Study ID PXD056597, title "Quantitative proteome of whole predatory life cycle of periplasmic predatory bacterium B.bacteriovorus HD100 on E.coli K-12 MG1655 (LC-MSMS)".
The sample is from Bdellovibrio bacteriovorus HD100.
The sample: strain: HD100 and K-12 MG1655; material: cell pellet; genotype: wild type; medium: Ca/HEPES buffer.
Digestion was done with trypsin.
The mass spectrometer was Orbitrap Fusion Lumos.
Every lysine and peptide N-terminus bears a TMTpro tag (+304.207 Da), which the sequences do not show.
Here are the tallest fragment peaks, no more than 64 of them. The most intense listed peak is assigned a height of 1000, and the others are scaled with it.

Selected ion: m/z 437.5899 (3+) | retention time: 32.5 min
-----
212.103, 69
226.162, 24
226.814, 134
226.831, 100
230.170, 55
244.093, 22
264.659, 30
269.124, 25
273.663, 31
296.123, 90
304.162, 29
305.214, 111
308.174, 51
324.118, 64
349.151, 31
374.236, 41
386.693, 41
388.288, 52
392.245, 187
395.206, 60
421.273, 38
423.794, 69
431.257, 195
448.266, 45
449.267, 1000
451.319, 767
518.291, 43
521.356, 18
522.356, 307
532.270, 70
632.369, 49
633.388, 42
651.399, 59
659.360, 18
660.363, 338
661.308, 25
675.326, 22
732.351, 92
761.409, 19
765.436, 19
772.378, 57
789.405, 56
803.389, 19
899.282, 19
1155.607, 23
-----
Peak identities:
- 451.319: y1
- 226.162: y1(2+)
- 522.356: y2
- 651.399: y3
- 765.436: y4
- 392.245: b1
- 449.267: b2
- 660.363: b4
- 789.405: b5
- 633.388: y3-H2O
- 431.257: b2-H2O
- 772.378: b5-NH3
- 421.273: a2
- 632.369: a4
- 761.409: a5
- 212.103: int(PN)
- 244.093: int(NE)
- 269.124: int(GPN)
- 305.214: whole tag
ID: SGPNEAK
Probability: 0.99
Chemical formula: C44[13C]14H97N11[15N]4O18
Theoretical neutral mass: 1309.7487 Da
Bond coverage: 6 of 6
Order taken from the database: none